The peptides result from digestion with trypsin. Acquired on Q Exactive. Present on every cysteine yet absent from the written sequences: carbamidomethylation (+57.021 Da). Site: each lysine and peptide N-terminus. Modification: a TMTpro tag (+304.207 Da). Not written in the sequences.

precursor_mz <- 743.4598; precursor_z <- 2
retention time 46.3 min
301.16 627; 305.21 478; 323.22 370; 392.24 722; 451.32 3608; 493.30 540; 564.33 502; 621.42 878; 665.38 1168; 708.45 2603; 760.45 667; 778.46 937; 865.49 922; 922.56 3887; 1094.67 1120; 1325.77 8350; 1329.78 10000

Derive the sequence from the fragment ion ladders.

Taking the precursor at m/z 743.4598 with its charge of 2+, we get a neutral mass of 1484.905 Da.

y series, read from the C-terminus, beginning at water plus a proton (19.018):
y1 451.32: +432.30 = K(+304.21)
y3 621.42: +170.10 = a gap that may be A + V, or G + L/I (this step gives no order)
y4 708.45: +87.03 = S
y(n) 1094.67: +386.22 = a gap, not read here
Going from the last y ion to the whole peptide (MH+): 391.24 = S with the terminal +304.21

b fragments, read from the N-terminus, starting with one proton (1.007):
b1 392.24: +391.23 = S with the terminal +304.21
b2 493.30: +101.06 = T
b3 564.33: +71.03 = A
b4 665.38: +101.05 = T
b5 778.46: +113.08 = L/I
b6 865.49: +87.03 = S
Last b ion to MH+ minus water: 602.41 = a gap, not read here

From these steps alone: STATLS(170.10 Da)K. I and L are not distinguished.

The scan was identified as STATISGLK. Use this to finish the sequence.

- GL: calculated 170.106, observed 170.10
Total: 1484.906 Da calculated, 1484.905 Da from the precursor.

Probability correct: 99%
Fragment assignments:
y1	451.32
y4	708.45
b4	665.38
y8	1094.67
b5	778.46
b6	865.49
y3	621.42
b1	392.24
b5-H2O	760.45
b2	493.30
b3	564.33
whole tag	305.21